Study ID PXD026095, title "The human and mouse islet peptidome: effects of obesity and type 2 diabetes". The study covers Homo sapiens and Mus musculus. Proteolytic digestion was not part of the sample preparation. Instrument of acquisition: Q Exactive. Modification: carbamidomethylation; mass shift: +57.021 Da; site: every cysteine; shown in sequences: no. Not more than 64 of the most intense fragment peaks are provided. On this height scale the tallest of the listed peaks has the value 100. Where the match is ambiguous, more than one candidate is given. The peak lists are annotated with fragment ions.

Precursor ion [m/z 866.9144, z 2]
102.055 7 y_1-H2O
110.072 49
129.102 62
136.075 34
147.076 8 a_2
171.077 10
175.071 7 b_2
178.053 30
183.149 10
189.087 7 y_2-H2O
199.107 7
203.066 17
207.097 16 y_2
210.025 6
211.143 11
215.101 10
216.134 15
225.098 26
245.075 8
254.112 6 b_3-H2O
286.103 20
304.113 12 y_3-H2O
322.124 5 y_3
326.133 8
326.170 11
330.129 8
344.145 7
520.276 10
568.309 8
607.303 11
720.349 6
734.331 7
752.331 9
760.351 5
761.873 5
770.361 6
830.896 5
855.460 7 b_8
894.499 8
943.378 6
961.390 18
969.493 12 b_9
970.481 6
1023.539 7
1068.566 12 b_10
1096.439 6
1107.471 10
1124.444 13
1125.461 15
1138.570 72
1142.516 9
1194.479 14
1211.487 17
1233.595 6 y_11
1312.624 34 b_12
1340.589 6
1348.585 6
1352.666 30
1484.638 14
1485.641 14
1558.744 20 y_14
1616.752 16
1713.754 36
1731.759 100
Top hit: SSPLDNKLNVEDVDST
How sure: 0.99
Mods: none
Chemical formula: C71H117N19O31
Monoisotopic mass: 1731.8163 Da
Error: -1.2 ppm
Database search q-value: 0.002
Precursor neutral mass: 1731.814 Da